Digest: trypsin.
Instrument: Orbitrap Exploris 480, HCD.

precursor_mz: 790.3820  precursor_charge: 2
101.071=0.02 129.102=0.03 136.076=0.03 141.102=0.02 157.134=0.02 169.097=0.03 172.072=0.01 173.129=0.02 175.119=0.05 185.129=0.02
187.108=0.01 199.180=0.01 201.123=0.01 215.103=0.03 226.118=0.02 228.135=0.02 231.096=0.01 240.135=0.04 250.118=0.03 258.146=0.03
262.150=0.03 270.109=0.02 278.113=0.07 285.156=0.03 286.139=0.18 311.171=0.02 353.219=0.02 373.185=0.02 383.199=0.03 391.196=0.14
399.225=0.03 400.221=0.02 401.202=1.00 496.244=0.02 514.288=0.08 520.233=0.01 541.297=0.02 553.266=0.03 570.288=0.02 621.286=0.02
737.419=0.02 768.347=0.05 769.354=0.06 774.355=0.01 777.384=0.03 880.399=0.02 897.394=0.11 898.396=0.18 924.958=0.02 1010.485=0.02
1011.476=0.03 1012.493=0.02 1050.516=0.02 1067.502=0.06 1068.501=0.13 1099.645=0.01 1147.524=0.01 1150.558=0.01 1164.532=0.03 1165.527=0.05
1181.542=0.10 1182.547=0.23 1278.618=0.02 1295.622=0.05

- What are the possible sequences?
  GDIINGIEFTEESR
Conf.: 99%

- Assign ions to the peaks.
  286.139 -> b3 | 391.196 -> y3 | 897.394 -> y7 | 1181.542 -> y10 | 1067.502 -> y9 | 175.119 -> y1 | 768.347 -> y6 | 553.266 -> b6-NH3 | 1164.532 -> y10-NH3 | 285.156 -> internal ING | 258.146 -> a3 | 262.150 -> y2 | 399.225 -> b4 | 621.286 -> y5 | 1010.485 -> y8 | 373.185 -> y3-H2O | 496.244 -> b5-NH3 | 570.288 -> b6 | 520.233 -> y4

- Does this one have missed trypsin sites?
  Zero.

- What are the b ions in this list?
  b3, b4 and b6.